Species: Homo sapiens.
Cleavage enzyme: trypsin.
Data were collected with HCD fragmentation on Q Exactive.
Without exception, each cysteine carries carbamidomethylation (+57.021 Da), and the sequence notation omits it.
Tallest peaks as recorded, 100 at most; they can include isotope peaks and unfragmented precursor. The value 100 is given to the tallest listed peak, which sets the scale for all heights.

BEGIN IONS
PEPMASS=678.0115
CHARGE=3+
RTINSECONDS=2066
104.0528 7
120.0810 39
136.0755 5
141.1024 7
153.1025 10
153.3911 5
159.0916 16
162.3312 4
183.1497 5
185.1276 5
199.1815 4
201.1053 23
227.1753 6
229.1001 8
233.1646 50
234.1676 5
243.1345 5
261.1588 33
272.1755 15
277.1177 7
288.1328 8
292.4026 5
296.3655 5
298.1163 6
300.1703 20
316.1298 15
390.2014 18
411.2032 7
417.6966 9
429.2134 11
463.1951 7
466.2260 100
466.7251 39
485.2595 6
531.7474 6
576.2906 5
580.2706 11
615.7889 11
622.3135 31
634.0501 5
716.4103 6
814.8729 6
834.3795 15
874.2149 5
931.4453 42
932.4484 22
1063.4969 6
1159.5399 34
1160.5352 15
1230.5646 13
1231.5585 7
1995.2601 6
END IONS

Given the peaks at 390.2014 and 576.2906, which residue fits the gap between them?
The two peaks differ by 186.0892; this matches tryptophan (W), residue mass 186.0793.

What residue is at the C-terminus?
Arginine, written R.

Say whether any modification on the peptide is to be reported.
Modifications to report: none.

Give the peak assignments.
mz,ion
104.05,imm. M
120.08,imm. F
136.08,imm. Y
159.09,imm. W
185.13,int. IA
199.18,int. LI-CO
201.11,int. PM-CO
227.18,int. LI
229.10,int. PM
233.16,a(2)
234.17,a(2) iso1
261.16,b(2)
272.18,int. WL-CO
277.12,int. FE
288.13,int. EW-CO
298.12,int. EW-H2O
300.17,int. WL
316.13,int. EW
390.20,b(3)
411.20,int. EWL-H2O
417.70,y(6) 2+
429.21,int. EWL
463.20,int. FEW
466.23,y(7) 2+
466.73,y(7) 2+ iso1
485.26,y(3)
531.75,y(8) 2+
576.29,b(4)
580.27,y(9) 2+
615.79,y(10) 2+
622.31,y(4)
834.38,y(6)
931.45,y(7)
932.45,y(7) iso1
1159.54,y(9)
1160.54,y(9) iso1
1230.56,y(10)
1231.56,y(10) iso1

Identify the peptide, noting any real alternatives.
LFEWLIAPMPPDHFYR
Match confidence: 0.99

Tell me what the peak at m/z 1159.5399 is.
Peak m/z 1159.5399 -> y(9): the last 9 residues (PMPPDHFYR), charge 1+.